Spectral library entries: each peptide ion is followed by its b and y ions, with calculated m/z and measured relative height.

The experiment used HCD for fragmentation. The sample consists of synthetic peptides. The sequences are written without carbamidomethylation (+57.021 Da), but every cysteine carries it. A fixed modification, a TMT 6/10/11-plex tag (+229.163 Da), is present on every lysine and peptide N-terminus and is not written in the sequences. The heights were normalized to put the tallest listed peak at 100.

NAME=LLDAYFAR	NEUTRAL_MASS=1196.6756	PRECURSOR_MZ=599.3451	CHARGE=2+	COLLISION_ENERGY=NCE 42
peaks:
(175.119 84) "y1", (246.156 11) "y2"
(343.254 41) "b1", (393.224 10) "y3"
(456.338 16) "b2", (556.288 7) "y4"
(571.365 97) "b3", (627.325 100) "y5"
(642.402 80) "b4", (742.352 12) "y6"
(805.466 43) "b5", (855.436 16) "y7"
(952.534 6) "b6"
END

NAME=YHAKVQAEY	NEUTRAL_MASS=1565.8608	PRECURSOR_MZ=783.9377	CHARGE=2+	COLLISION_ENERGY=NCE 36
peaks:
(182.081 2) "y1", (393.234 53) "b1"
(479.797 68) "b4 2+", (529.332 42) "b5 2+"
(530.292 50) "b2", (587.825 8) "y8 2+"
(593.361 100) "b6 2+", (601.330 38) "b3"
(628.879 46) "b7 2+", (693.401 46) "b8 2+"
(958.587 8) "b4", (966.546 28) "y6"
(1037.583 39) "y7", (1057.656 4) "b5"
(1174.642 38) "y8", (1185.714 3) "b6"
END

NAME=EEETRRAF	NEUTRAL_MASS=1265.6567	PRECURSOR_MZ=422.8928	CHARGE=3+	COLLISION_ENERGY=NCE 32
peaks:
(166.086 13) "y1", (237.123 2) "y2"
(275.166 2) "y4 2+", (325.690 100) "y5 2+"
(359.213 26) "b1", (390.212 13) "y6 2+"
(393.224 7) "y3", (437.727 6) "b5 2+"
(454.733 13) "y7 2+", (488.255 57) "b2"
(515.778 2) "b6 2+", (551.296 2) "b7 2+"
(617.298 71) "b3", (718.346 2) "b4"
END